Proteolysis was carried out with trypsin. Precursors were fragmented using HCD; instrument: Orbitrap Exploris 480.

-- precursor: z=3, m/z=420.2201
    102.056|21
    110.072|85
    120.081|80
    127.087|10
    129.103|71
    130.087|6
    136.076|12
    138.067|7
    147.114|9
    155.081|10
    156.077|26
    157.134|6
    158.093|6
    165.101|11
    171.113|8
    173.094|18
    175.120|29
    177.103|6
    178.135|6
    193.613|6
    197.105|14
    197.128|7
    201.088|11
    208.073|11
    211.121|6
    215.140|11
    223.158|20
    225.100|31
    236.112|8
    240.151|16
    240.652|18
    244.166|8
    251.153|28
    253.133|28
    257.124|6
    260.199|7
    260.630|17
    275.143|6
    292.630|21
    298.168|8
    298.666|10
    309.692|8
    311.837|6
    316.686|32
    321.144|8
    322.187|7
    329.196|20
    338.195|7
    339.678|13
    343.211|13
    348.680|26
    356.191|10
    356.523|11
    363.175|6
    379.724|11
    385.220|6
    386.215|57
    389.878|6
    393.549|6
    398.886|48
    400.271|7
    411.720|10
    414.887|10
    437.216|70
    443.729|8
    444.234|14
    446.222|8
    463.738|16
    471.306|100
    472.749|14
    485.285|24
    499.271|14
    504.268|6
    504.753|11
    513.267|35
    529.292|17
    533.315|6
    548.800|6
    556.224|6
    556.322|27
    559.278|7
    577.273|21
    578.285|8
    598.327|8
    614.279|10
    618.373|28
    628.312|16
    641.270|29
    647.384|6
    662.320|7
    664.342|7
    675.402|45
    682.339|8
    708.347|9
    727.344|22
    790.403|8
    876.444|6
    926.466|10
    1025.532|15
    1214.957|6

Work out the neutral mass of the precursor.
Neutral mass: 1257.638 Da; formula: (m/z − 1.00728) × 3.

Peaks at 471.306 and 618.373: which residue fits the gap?
They sit 147.067 apart, and that matches phenylalanine (F) (residue mass 147.068).

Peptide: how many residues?
The peptide has 11 residues.

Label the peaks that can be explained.
immonium H = 110.072, immonium F = 120.081, y1-H2O = 129.103, y1-NH3 = 130.087, y1 = 147.114, a2 = 223.158, y2 = 244.166, b2 = 251.153, b5 2+ = 292.630, y5 2+ = 309.692, b6 2+ = 321.144, b3 = 322.187, y7-CH4SO 2+ = 379.724, precursor-CH4SO 3+ = 398.886, y3 = 400.271, y7 2+ = 411.720, b4 = 437.216, y4 = 471.306, y9 2+ = 504.753, b6-CH4SO = 577.273, y5 = 618.373, b6 = 641.270, y6 = 675.402

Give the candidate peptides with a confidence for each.
#1 HLADM(ox)GFARPK	very high, 99%

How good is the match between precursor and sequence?
Referenced to the computed m/z of 420.2169, the error is +7.7 ppm.

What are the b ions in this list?
b2, b3, b4, b5 and b6.

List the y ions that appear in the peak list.
y1, y2, y3, y4, y5, y6, y7 and y9.